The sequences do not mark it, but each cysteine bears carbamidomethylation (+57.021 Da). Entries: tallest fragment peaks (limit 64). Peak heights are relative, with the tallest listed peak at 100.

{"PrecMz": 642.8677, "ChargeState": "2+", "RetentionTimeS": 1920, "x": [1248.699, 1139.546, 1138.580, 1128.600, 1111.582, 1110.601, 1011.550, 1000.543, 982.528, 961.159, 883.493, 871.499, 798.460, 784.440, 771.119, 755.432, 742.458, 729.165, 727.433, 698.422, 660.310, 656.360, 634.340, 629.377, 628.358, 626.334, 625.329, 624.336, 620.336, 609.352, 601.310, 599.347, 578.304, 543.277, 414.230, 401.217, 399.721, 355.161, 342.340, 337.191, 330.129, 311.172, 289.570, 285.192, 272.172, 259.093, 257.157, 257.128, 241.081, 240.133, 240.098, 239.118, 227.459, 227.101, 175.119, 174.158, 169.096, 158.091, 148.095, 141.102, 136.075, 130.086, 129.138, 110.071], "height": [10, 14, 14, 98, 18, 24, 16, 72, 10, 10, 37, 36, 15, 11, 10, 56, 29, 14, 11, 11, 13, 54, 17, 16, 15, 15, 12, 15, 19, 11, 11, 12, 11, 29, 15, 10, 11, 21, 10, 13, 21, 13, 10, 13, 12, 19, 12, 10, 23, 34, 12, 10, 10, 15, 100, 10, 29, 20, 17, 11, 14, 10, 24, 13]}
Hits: {"K[+28.0313]QEELVQQVR": 0.80, "[+28.0313]-KQEELVQQVR": 0.10}
Protein match: Methyl-CpG-binding domain protein 3 (Mbd3, Q9Z2D8); Protein positions: 227-236; Species: Mus musculus
What each peak is (first sequence):
  129.138 a1
  158.091 y1-NH3
  175.119 y1
  241.081 int EE-H2O
  257.157 y2-NH3
  259.093 int EE
  285.192 b2
  414.230 b3
  543.277 b4
  629.377 y5
  656.360 b5
  727.433 a6
  742.458 y6
  755.432 b6
  871.499 y7
  883.493 b7
  982.528 y8-H2O
  1000.543 y8
  1011.550 b8
  1110.601 b9
  1111.582 y9-NH3
  1128.600 y9

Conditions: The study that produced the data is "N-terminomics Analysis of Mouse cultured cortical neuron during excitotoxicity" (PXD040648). The origin of the sample is Mus musculus. The sample: strain: C57BL/6; material: primary cortical neurons (embryonic, 7 days in vitro); medium: neurobasal medium with B27; extract: N-terminal peptide enrichment (TAILS); fraction: fraction 2. Digestion protease: trypsin. Instrument: LTQ Orbitrap; fragmentation: HCD.